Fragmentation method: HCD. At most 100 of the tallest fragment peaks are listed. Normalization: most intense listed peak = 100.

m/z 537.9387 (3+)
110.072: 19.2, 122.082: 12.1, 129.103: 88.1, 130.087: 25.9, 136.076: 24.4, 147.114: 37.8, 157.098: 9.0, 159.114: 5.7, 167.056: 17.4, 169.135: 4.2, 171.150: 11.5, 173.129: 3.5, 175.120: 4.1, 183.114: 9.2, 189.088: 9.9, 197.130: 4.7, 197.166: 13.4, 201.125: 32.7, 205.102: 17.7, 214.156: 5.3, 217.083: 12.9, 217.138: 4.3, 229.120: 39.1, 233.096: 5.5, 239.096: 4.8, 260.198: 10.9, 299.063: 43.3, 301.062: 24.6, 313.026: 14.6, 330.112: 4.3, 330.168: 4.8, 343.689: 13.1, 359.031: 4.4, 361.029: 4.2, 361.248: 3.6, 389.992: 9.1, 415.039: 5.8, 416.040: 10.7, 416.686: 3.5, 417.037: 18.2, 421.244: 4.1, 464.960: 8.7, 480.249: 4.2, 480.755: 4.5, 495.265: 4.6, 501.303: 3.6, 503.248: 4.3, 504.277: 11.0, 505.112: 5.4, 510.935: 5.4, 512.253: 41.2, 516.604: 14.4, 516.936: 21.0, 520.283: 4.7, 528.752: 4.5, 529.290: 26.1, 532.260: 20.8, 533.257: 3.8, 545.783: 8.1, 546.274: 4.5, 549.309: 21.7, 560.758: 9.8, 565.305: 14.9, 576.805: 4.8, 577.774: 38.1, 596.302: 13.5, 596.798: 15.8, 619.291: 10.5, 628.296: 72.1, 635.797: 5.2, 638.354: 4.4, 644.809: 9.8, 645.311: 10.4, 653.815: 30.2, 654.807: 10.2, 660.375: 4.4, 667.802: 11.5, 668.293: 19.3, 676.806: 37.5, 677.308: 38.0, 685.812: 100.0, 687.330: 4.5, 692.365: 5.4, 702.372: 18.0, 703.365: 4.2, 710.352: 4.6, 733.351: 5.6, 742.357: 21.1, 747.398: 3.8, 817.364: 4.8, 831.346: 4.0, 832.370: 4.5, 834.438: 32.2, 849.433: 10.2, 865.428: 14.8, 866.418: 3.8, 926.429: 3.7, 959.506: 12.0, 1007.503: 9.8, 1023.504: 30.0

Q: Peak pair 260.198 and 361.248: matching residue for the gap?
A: Here the gap is 101.050, a match for threonine (T) with its residue mass of 101.048.

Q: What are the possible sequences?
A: KIDTMGTYHGM[+15.9949]TLK (probable, 85%) / KIDTM[+15.9949]GTYHGMTLK (unlikely, 15%)
Same sequence; the site is what is uncertain.

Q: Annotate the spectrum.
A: y1 (147.114) | y2 (260.198) | y3 (361.248) | y5 (565.305) | y6 (702.372) | y7 (865.428) | y9 (1023.504) | y9^2 (512.253) | y10^2 (577.774) | y11^2 (628.296) | y12^2 (685.812) | y13^2 (742.357) | b12^2 (676.806) | b13^2 (733.351) | y1-H2O (129.103) | y1-NH3 (130.087) | y5-CH4SO (501.303) | y9-CH4SO (959.506) | y9-H2O^2 (503.248) | y11-CH4SO^2 (596.302) | y11-H2O^2 (619.291) | y12-CH4SO^2 (653.815) | y12-NH3^2 (677.308) | y13-CH4SO^2 (710.352) | b12-H2O^2 (667.802) | b12-NH3^2 (668.293) | precursor-CH4SO^3 (516.604) | precursor-NH3^3 (532.260) | int(DT-CO) (189.088) | int(ID-CO) (201.125) | int(TM-CO) (205.102) | int(DT) (217.083) | int(ID) (229.120) | int(TM) (233.096) | int(IDT) (330.168) | Imm-H (110.072) | Imm-Y (136.076) | precursor-CH4SO^3 13C (516.936) | y11-CH4SO^2 13C (596.798)

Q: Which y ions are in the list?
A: y1, y2, y3, y5, y6, y7, y9, y10, y11, y12 and y13.

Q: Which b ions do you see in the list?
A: b12 and b13.

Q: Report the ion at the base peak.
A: The ion at m/z 685.812 is y12^2, corresponding to the last 12 residues (DTMGTYHGMTLK), charge 2+.